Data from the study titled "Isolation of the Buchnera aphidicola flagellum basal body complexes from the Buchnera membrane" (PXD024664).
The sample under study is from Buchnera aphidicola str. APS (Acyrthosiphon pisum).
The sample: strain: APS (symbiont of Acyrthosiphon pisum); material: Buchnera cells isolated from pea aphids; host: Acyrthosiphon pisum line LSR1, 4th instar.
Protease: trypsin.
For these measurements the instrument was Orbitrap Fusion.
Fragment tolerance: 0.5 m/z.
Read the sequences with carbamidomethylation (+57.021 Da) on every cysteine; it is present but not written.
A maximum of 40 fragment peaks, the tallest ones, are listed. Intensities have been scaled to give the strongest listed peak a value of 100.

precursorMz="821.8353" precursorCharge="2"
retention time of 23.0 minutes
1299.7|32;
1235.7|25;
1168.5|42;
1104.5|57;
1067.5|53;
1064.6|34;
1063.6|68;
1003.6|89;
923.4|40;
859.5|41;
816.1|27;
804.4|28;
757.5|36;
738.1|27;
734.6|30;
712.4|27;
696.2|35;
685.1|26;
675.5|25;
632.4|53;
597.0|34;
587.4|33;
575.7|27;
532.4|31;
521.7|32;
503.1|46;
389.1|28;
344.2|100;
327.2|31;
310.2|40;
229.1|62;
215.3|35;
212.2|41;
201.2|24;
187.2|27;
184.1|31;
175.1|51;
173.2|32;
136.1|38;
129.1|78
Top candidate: NNDMTGSNIENM(+15.99)MR [possible] / NNDMTGSNIENMM(+15.99)R [possible]
Protein: Large ribosomal subunit protein uL11 (rplK, P57150)
Protein positions: 114-127
Neutral mass: 1641.656 Da
Marked peaks for the first candidate:
* 175.1 = y(1)
* 696.2 = y(5)
* 923.4 = y(7)
* 1067.5 = y(9)
* 1168.5 = y(10)
* 1299.7 = y(11)
* 229.1 = b(2)
* 344.2 = b(3)
* 575.7 = y(10)-H2O++
* 212.2 = b(2)-NH3
* 327.2 = b(3)-NH3
* 201.2 = a(2)